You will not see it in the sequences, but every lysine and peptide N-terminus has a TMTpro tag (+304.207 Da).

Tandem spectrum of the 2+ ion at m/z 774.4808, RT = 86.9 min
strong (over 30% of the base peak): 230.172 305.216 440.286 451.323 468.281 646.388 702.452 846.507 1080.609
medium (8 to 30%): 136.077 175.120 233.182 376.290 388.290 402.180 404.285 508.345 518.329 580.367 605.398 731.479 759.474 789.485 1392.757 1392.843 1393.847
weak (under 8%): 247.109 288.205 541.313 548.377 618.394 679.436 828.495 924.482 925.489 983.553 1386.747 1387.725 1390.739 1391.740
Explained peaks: 451.323 y1 | 508.345 y2 | 605.398 y3 | 702.452 y4 | 789.485 y5 | 404.285 b1 | 518.329 b2 | 646.388 b3 | 759.474 b4 | 846.507 b5 | 828.495 b5-18 | 1080.609 b8-17 | 376.290 a1 | 618.394 a3 | 731.479 a4 | 305.216 tag ion
Proposed peptide: VNQLSPPGK
Probability correct: 99%
Modifications: only the fixed ones
Error: +9.2 ppm
Protein: BMP/retinoic acid-inducible neural-specific protein 2 (Brinp2, Q6DFY8)
Observed mass: 1546.947 Da

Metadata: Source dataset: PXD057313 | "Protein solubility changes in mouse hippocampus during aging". The sample comes from Mus musculus. The study examines how protein solubility changes in the mouse hippocampus during aging, profiling soluble and insoluble protein fractions. Samples from different ages and fractions were labelled with 18-plex TMT, pooled, and fractionated by basic pH reverse phase chromatography, so each run holds all conditions. Experimental condition: run type: fraction series; material: hippocampus; fraction: 9. The peptides come from proteins digested with trypsin. Measured on Orbitrap Exploris 480 (HCD).